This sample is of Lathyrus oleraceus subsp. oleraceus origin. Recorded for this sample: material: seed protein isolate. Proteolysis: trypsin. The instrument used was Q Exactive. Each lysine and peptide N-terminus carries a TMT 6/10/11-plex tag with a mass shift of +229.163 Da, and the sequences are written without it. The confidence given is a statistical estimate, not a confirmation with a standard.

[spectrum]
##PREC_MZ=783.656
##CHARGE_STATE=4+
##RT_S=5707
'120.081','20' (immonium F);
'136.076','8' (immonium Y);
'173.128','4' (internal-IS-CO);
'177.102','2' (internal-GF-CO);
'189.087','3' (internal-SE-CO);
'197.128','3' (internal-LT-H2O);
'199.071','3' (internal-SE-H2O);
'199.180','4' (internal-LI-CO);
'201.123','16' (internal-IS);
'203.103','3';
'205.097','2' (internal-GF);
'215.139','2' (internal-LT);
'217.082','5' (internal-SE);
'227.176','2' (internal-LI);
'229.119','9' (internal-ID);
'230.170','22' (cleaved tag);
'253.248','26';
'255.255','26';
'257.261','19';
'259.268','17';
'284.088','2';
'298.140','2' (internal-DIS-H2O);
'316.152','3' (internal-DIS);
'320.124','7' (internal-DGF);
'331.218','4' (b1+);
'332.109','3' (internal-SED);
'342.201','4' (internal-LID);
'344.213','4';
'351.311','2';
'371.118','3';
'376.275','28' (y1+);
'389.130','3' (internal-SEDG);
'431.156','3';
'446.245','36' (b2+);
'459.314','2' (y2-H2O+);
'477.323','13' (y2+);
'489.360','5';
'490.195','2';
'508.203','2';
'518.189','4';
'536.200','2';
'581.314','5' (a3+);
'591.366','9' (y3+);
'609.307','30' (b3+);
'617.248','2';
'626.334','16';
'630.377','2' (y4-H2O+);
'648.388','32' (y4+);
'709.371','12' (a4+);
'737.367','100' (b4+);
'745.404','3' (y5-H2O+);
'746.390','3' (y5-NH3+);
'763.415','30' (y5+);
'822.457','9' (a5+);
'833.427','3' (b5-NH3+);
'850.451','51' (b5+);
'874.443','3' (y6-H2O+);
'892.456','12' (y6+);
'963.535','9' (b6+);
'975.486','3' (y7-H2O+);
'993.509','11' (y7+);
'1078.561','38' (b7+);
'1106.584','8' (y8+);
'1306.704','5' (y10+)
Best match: TDYQLIDISEDGFVSLLTEN(deam)GNTK - 0.99
Cleavages seen: 16 of 23; Measured neutral mass: 3130.595 Da; Residues whose order the peaks leave open: I8-V14, S15-L16